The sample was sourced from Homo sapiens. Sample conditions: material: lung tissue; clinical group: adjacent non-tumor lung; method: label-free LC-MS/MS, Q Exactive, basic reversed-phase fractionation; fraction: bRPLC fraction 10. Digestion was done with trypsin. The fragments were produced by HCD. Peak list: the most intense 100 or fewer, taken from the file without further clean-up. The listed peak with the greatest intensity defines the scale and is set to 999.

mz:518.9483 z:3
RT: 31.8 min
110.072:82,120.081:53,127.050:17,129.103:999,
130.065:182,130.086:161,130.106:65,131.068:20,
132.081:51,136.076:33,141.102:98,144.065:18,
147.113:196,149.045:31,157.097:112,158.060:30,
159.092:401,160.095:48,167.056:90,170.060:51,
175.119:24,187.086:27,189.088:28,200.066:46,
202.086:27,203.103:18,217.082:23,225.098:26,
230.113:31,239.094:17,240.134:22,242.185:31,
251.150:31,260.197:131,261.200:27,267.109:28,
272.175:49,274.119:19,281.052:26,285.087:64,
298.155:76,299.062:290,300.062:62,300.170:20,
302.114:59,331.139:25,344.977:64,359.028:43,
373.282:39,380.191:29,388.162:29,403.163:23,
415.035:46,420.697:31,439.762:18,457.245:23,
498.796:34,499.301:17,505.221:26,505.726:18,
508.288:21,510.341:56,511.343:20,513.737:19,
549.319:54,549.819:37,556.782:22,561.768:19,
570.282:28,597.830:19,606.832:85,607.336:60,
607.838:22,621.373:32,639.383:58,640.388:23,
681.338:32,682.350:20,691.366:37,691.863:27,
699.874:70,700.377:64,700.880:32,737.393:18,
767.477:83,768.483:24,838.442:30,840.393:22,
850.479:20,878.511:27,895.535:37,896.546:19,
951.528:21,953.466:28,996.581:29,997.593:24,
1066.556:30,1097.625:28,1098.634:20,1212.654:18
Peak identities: 129.103 [a1], 159.092 [imm W], 147.113 [y1], 130.086 [y1-NH3], 260.197 [y2], 157.097 [b1], 606.832 [y10^2], 767.477 [y6], 110.072 [imm H], 699.874 [y11^2], 130.106 [a1 M+1], 700.377 [y11^2 M+1], 607.336 [y10^2 M+1], 302.114 [internal-WD], 639.383 [y5], 510.341 [y4], 549.319 [y9^2], 160.095 [imm W M+1], 373.282 [y3], 549.819 [y9^2 M+1], 691.366 [y11-NH3^2], 895.535 [y7], 498.796 [y8^2], 700.880 [y11^2 M+2], 621.373 [y5-H2O], 242.185 [y2-H2O], 230.113 [internal-TQ], 251.150 [internal-HL], 996.581 [y8], 380.191 [internal-EHL], 267.109 [internal-EH], 1097.625 [y9], 189.088 [internal-DT-CO], 691.863 [y11-NH3^2 M+1], 261.200 [y2 M+1], 878.511 [y7-NH3], 768.483 [y6 M+1], 640.388 [y5 M+1], 403.163 [internal-WDT], 217.082 [internal-DT], 607.838 [y10^2 M+2], 508.288 [internal-KEHL], 511.343 [y4 M+1], 1098.634 [y9 M+1], 274.119 [internal-WD-CO], 597.830 [y10-H2O^2], 896.546 [y7 M+1], 1212.654 [y10], 439.762 [y7-NH3^2], 203.103 [internal-TT], 499.301 [y8^2 M+1]
Interpretation: (carb)-IWDTTQKEHLLK [99%]
Calculated monoisotopic mass: 1553.8202 Da | Error: +1.8 ppm | Share of listed intensity explained: 64% | Bonds covered: 11 of 11 | Protein match: WD repeat-containing protein 1 (WDR1, O75083) | Position in protein: 84-95 | Neutral mass: 1553.823 Da